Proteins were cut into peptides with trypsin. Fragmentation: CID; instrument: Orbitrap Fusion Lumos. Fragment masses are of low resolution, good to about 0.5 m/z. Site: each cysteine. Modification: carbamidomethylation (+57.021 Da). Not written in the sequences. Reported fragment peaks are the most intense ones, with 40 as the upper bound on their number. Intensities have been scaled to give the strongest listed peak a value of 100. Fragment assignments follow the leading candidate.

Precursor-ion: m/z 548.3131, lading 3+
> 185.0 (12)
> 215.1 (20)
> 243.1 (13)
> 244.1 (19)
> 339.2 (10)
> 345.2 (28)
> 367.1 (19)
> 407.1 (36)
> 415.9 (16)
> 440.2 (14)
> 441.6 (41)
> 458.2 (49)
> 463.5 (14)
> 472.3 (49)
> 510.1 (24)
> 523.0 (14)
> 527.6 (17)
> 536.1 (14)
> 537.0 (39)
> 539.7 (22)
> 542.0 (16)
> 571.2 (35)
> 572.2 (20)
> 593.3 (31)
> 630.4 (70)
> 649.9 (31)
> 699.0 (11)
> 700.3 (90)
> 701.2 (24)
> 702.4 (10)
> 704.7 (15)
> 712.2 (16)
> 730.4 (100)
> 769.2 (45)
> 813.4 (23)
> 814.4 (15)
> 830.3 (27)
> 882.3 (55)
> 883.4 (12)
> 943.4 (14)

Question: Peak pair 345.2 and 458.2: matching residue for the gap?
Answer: gap=113.0; residue=leucine or isoleucine (L/I); residue mass=113.1

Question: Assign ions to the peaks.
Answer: 345.2 = y3 +TPK, 458.2 = y4 +I, 571.2 = y5 +L, 813.4 = y7 +IE, 407.1 = y7++, 510.1 = y13+++, 830.3 = b7, 415.9 = b7++, 943.4 = b8 +I, 472.3 = b8++, 537.0 = b9++ +E, 593.3 = b10++ +L, 649.9 = b11++ +I, 440.2 = y4-H2O, 527.6 = b9-H2O++, 244.1 = y2 or b2, 814.4 = y7 isotope

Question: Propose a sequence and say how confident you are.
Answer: DKKTDLEIELITPK
Certainty: 0.99

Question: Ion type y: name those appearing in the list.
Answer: y3, y4, y5, y7 and y13.

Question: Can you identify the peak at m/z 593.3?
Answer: m/z 593.3 corresponds to b10++, i.e. the first 10 residues (DKKTDLEIEL), charge 2+.

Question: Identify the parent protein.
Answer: Uncharacterized protein (PIBRA_LOCUS3012, A0A9P0T2Z9, Pieris brassicae), residues 560 to 573 (shared; other genes: 1).

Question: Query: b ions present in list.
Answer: b7, b8, b9, b10 and b11.